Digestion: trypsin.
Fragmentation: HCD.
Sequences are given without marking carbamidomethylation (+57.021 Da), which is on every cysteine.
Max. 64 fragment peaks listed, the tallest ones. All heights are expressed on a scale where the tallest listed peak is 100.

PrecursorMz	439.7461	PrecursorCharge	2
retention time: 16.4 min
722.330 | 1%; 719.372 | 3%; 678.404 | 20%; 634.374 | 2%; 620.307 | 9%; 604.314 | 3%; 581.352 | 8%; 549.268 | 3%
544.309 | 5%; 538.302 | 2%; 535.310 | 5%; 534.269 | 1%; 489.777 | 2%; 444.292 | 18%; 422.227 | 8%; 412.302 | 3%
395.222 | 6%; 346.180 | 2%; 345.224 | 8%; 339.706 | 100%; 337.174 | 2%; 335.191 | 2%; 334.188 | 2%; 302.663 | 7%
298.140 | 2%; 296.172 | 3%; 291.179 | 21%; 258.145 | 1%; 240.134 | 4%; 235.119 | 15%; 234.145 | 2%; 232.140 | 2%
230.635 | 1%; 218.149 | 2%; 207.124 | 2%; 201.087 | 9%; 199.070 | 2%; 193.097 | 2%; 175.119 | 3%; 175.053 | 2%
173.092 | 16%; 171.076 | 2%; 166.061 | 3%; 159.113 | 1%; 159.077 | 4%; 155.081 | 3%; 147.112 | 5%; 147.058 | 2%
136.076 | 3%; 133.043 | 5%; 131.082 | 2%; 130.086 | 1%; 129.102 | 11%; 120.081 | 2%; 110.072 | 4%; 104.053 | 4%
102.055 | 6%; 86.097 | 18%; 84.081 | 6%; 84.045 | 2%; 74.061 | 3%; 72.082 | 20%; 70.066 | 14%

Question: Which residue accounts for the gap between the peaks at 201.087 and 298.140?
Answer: Measured gap 97.053 versus residue mass 97.053: a match to proline (P).

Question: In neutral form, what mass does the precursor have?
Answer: 877.478 Da; that is (m/z − 1.00728) times 2.

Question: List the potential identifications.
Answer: AEPHVLGR 99%

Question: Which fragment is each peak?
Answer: 70.066 = Imm-P, 72.082 = Imm-V, 84.045 = Imm-E-H2O, 86.097 = Imm-L/I, 102.055 = Imm-E, 110.072 = Imm-H, 173.092 = a2+, 175.119 = y1+, 201.087 = b2+, 207.124 = int(PH-CO), 232.140 = y2+, 235.119 = int(PH), 291.179 = y5++, 298.140 = b3+, 334.188 = int(PHV), 339.706 = y6++, 345.224 = y3+, 395.222 = y7-H2O++, 444.292 = y4+, 534.269 = b5+, 581.352 = y5+, 678.404 = y6+

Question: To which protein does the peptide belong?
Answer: MAX gene-associated protein (MGA, Q8IWI9), residues 148 to 155.